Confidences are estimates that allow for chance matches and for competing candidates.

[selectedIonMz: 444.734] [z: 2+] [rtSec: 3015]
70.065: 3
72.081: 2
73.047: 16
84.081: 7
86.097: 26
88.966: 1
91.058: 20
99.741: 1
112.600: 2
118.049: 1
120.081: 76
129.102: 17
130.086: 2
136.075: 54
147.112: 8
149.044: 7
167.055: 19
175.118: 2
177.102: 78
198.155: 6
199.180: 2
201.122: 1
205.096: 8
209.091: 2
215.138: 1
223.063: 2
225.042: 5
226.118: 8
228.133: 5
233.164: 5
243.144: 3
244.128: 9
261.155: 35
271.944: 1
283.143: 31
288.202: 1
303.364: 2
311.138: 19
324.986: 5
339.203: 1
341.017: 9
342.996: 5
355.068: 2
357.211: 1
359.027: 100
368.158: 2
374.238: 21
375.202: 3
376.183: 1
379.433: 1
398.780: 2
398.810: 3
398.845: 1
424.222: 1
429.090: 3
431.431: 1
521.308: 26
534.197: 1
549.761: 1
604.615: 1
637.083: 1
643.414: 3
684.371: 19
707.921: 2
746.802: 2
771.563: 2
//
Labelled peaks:
m/z 177.102: a2
m/z 120.081: immonium F
m/z 136.075: immonium Y
m/z 261.155: y2
m/z 283.143: int. FY-CO
m/z 86.097: immonium L/I
m/z 521.308: y4
m/z 374.238: y3
m/z 684.371: y5
m/z 311.138: int. FY
m/z 129.102: y1-H2O
m/z 244.128: y2-NH3
m/z 147.112: y1
m/z 205.096: b2
m/z 84.081: immonium K-NH3
m/z 228.133: int. IN
m/z 243.144: y2-H2O
m/z 375.202: int. FIN
m/z 130.086: y1-NH3
m/z 368.158: b3
m/z 424.222: int. YFI
m/z 357.211: y3-NH3
Peptide call: GFYFINK
Posterior probability: 99%
Modified residues: none | Monoisotopic mass: 887.4541 Da | Share of listed intensity explained: 64% | Backbone bonds with an ion: 5 of 6 | Taxon: Schistosoma mansoni | Measured neutral mass: 887.453 Da | Order taken from the database: G1-F2

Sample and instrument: Sample from Schistosoma mansoni. Experimental condition: material: esophageal fragment of adult worm; time: adult, 45 days after mouse infection. Protease: trypsin. Spectrometer: Q Exactive HF.